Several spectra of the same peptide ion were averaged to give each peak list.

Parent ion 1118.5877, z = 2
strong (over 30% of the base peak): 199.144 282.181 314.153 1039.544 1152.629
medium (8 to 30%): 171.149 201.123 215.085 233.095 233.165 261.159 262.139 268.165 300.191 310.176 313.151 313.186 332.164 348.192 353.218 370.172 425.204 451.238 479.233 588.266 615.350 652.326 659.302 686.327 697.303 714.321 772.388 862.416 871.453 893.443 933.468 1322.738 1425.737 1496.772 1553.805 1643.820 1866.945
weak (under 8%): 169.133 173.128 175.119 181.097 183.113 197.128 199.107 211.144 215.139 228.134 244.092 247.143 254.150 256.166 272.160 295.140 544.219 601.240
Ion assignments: y2 +DK (262.139), y3 +Y (425.204), y4 +Y (588.266), y5 +A (659.302), y6 +L (772.388), y7 +V (871.453), y9 +PA (1039.544), y10 +I (1152.629), y12 +GI (1322.738), y13 +C (1425.737), y14 +A (1496.772), y15 +G (1553.805), y18^2 +PTN (933.468), b2 +VV (199.144), b3 +T (300.191), b3-18 (282.181), b4-18 (353.218), a2 (171.149), int VT-28 (173.128), int PT-18 (181.097), int VT-18 (183.113), int PT (199.107), int VT (201.123), int IP (211.144), int VTA-18 (254.150), int PAV (268.165), int VTA (272.160), int PTN-18 (295.140), int PTN (313.151), int LAY (348.192), int PTNG (370.172), int PTNGAC (544.219), int PAVLAY (615.350)
Top hit: VVTAPTNGACGIIPAVLAYYDK (near certain, 99%)
PTMs: none | Elemental formula: C102H162N24O30S | Share of listed intensity explained: 65% | Order taken from the database: P5-N7, G11-I12, P14-A15, D21-K22

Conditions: Species sampled: Escherichia coli. Fragmentation by HCD.